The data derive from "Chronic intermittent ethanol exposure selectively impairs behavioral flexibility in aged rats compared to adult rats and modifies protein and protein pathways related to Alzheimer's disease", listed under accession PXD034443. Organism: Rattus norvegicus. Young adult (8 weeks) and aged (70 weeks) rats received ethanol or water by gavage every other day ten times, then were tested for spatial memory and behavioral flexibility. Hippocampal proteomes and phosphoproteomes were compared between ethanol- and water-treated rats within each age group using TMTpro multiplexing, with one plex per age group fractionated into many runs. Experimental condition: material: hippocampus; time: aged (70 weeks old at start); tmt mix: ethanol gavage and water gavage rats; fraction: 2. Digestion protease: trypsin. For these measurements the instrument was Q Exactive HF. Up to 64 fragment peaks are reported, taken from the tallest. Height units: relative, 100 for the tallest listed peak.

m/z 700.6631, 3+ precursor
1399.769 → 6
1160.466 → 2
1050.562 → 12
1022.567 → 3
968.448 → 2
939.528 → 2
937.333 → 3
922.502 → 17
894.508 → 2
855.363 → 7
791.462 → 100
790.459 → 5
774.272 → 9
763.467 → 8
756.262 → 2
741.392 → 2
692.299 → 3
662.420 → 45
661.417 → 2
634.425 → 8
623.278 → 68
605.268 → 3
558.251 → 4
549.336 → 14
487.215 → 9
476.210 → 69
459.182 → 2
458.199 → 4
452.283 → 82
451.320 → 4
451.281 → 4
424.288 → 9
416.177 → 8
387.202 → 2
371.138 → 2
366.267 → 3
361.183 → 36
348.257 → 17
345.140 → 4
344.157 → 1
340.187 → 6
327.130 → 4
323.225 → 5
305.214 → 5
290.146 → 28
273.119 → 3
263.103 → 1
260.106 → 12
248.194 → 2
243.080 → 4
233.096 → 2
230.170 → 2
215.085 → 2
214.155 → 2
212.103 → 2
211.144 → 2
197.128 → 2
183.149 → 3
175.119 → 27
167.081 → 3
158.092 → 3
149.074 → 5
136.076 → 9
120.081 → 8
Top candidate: (+304.21)-FPLEMQIYC(+47.98)FDADR 90%
Mods: a TMTpro tag on the N-terminus and trioxidation on C9
Elemental formula: C87[13C]7H139N19[15N]2O29S2
Theoretical neutral mass: 2098.9665 Da
Precursor mass error: +0.5 ppm
Backbone bonds with an ion: 13 of 13
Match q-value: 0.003
Source protein: Receptor-type tyrosine-protein phosphatase zeta (Ptprz1, Q62656)
Organism: Rattus norvegicus
Peaks accounted for: immonium F (120.081) | immonium Y (136.076) | y1-NH3 (158.092) | y1 (175.119) | int. PL-CO (183.149) | int. PL (211.144) | int. MQ (260.106) | int. FD (263.103) | y2-NH3 (273.119) | y2 (290.146) | tag ion (305.214) | int. PLE (340.187) | y3-NH3 (344.157) | y3 (361.183) | a1 (424.288) | b1 (452.283) | y4-H2O (458.199) | y4-NH3 (459.182) | y4 (476.210) | b2 (549.336) | y5-H2O (605.268) | y5 (623.278) | a3 (634.425) | b3 (662.420) | y6-H2O (756.262) | a4 (763.467) | y6 (774.272) | b4 (791.462) | a5 (894.508) | b5 (922.502) | y7 (937.333) | a6 (1022.567) | b6 (1050.562) | y9-H2O (1160.466)